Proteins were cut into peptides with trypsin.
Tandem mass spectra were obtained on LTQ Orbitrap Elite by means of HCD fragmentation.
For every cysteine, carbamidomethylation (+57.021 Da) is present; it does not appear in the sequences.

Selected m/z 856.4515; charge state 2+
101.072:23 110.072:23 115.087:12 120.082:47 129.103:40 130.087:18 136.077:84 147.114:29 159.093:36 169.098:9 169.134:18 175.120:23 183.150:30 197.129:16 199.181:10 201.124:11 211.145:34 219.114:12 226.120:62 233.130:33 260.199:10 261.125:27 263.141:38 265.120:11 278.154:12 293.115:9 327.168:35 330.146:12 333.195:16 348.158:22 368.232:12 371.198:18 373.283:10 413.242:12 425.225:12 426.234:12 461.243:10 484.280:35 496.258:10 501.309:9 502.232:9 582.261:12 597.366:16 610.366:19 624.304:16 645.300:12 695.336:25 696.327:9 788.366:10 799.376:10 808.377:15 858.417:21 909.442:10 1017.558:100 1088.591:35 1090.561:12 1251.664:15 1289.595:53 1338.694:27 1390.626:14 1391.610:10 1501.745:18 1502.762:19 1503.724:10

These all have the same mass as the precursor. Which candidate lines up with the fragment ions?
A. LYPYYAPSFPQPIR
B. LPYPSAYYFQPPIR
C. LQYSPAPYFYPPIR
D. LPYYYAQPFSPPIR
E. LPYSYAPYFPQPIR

Answer E: LPYSYAPYFPQPIR.

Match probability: 99%
Assignments: 101.07 immonium Q; 120.08 immonium F; 136.08 immonium Y; 175.12 y1; 183.15 a2; 211.15 b2; 330.15 internal PYS-H2O; 348.16 internal PYS; 368.23 y3-NH3; 461.24 b4; 582.26 internal PYSYA; 610.37 y5; 624.30 b5; 695.34 b6; 1017.56 y8; 1088.59 y9; 1251.66 y10; 1338.69 y11; 1501.75 y12